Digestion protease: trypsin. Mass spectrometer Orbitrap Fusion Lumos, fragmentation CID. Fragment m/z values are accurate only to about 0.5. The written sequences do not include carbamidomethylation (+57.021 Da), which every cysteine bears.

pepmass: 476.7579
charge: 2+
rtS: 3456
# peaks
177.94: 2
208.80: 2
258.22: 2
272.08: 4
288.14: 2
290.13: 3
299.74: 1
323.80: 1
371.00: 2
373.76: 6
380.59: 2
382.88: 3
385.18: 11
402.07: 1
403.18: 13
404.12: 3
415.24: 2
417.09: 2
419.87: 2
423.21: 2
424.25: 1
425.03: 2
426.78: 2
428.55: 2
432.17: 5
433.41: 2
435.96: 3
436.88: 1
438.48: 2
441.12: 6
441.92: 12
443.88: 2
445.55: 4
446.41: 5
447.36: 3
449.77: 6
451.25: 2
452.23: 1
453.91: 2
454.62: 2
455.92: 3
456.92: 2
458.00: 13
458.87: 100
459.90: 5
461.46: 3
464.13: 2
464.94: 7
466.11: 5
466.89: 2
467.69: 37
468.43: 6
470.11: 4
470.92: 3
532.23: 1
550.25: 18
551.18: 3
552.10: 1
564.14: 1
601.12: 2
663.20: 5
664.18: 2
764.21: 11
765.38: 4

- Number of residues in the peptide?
  The peptide has 8 residues.

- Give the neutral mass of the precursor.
  A neutral mass of 951.501 Da follows from (m/z − 1.00728) × 2.

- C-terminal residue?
  Arginine, i.e. R.

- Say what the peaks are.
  {"y6+": 764.21, "b4-H2O+ or y3-H2O+": 385.18, "y3+ or b4+": 403.18, "y4+ or b5+": 550.25, "prec-H2O++": 467.69, "y6+ isotope": 765.38}

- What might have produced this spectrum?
  STTLFIDR [98%]